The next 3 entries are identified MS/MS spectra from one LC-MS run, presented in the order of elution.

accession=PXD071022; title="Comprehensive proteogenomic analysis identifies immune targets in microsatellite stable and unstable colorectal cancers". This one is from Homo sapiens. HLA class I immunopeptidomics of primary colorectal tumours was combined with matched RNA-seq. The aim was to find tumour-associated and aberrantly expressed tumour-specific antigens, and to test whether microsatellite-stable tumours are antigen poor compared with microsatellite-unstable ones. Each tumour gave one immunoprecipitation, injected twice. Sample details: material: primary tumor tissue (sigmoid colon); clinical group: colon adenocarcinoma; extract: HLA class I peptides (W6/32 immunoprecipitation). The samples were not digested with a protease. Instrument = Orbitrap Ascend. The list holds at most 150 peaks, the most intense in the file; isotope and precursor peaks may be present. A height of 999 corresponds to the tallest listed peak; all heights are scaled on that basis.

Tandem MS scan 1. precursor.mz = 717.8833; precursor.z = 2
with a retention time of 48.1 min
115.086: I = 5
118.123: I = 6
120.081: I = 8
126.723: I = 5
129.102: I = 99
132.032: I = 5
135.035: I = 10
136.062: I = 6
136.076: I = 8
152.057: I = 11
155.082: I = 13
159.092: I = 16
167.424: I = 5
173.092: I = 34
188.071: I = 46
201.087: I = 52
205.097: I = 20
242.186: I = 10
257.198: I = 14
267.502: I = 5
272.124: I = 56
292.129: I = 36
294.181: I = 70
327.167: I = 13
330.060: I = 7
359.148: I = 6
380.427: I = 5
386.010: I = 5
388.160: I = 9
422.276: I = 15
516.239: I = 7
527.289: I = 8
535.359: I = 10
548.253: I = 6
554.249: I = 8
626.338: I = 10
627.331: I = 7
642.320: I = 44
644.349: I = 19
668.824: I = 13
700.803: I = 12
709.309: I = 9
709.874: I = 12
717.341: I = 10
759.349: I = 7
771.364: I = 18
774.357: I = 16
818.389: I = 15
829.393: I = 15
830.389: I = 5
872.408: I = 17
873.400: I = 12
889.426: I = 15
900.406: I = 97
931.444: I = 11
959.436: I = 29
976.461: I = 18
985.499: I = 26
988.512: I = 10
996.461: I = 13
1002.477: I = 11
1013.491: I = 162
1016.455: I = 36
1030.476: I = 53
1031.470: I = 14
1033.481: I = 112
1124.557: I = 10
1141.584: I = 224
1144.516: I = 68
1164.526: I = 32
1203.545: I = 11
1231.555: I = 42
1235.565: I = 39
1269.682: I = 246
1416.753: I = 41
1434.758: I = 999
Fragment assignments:
294.181,y2
422.276,y3
535.359,y4
527.289,b4
642.320,b5
771.364,b6
900.406,b7
1013.491,b8
1141.584,b9
1269.682,b10
996.461,b8-17
1124.557,b9-17
626.338,b10-18^2
872.408,a7
985.499,a8
1434.758,prec
120.081,immonium F
Top hit: REIQDEELKKF 99%
Precursor mass error: +0.4 ppm | Cleavages seen: 7 of 10

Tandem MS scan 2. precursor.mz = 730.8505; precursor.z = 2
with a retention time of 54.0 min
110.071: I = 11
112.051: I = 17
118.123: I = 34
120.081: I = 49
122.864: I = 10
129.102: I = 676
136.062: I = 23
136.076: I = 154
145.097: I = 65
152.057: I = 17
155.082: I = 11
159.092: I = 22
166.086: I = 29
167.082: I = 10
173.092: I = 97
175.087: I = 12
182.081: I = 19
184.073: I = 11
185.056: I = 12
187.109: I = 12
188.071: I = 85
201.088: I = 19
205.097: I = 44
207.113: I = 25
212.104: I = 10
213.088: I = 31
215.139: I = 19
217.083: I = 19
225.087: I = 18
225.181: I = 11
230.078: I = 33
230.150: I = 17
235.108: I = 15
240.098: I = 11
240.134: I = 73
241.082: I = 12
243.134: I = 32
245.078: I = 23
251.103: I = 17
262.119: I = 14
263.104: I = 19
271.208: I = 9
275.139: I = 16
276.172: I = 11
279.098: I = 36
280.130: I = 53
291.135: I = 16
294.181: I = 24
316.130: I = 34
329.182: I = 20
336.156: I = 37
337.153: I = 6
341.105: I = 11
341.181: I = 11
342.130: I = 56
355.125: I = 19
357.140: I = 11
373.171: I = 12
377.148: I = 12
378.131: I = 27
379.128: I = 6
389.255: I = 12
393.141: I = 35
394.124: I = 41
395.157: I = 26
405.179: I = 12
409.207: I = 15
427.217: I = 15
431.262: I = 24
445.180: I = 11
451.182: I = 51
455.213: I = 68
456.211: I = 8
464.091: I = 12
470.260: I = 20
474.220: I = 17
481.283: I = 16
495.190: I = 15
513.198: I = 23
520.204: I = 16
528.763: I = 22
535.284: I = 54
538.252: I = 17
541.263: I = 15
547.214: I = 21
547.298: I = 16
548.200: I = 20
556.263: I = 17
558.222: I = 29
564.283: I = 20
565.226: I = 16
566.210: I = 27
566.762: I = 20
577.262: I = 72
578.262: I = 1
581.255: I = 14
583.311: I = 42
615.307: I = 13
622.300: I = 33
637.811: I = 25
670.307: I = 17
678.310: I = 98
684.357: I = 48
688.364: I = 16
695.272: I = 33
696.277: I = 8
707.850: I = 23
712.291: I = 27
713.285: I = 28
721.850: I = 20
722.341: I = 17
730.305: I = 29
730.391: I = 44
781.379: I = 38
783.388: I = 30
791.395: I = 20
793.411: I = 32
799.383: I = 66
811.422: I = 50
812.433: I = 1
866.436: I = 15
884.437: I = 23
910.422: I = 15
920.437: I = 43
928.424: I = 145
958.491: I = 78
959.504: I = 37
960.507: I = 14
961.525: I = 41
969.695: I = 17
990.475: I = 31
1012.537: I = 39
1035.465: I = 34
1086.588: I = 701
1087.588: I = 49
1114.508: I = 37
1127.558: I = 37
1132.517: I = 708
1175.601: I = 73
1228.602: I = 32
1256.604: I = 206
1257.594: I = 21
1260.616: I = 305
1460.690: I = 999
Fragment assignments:
205.097,y1
577.262,y4
678.310,y5
791.395,y6
920.437,y7
1035.465,y8
1132.517,y9
566.762,y9^2
1260.616,y10
201.088,b2
329.182,b3
541.263,b5
670.307,b6
783.388,b7
884.437,b8
1012.537,b9
1127.558,b10
564.283,b10^2
1256.604,b11
316.130,y2-18
1114.508,y9-18
622.300,y10-17^2
409.207,b4-17
173.092,a2
1228.602,a11
721.850,prec-18^2
722.341,prec-17^2
1460.690,prec
341.181,int(KPD)
342.130,int(PDE)
373.171,int(KDE)
455.213,int(PDEI)
474.220,int(TKDE)
556.263,int(PDEIT)
684.357,int(PDEITK)
159.092,immonium W
578.262,y4 13C
Top hit: AEKPDEITKDEW 99%
Precursor mass error: +2.3 ppm | Cleavages seen: 10 of 11

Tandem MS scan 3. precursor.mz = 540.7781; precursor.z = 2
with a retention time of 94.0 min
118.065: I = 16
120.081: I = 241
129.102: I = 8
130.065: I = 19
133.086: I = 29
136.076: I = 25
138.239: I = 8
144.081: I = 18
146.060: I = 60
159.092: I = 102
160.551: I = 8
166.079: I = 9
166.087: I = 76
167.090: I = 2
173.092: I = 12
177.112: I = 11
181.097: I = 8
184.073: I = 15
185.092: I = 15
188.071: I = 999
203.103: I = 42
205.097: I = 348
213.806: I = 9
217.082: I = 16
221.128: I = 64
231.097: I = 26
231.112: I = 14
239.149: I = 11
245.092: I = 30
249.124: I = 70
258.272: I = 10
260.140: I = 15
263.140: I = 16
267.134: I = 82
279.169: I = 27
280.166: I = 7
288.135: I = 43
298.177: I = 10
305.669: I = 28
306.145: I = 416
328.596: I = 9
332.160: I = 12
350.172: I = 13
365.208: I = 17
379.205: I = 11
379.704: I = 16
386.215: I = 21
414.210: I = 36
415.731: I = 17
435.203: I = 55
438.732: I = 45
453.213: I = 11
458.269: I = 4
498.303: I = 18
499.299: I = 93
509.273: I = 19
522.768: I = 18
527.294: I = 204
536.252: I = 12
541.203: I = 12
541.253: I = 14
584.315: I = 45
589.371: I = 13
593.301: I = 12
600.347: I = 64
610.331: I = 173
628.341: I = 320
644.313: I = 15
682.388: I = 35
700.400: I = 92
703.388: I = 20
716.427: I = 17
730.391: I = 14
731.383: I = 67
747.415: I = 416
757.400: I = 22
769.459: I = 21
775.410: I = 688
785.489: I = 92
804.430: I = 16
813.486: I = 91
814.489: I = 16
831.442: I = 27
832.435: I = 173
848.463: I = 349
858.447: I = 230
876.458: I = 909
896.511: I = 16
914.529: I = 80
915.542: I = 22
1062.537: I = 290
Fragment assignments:
205.097,y1
306.145,y2
453.213,y3
414.210,b4
527.294,b5
628.341,b6
775.410,b7
876.458,b8
438.732,b8^2
288.135,y2-18
435.203,y3-18
536.252,y4-18
610.331,b6-18
305.669,b6-18^2
757.400,b7-18
379.205,b7-18^2
858.447,b8-18
386.215,a4
499.299,a5
600.347,a6
747.415,a7
848.463,a8
221.128,int(TF-28)
231.112,int(TF-18)
249.124,int(TF)
332.160,int(TFT-18)
350.172,int(TFT)
120.081,immonium F
159.092,immonium W
Top hit: REGAITFTW 99%
Precursor mass error: +1.5 ppm | Cleavages seen: 5 of 8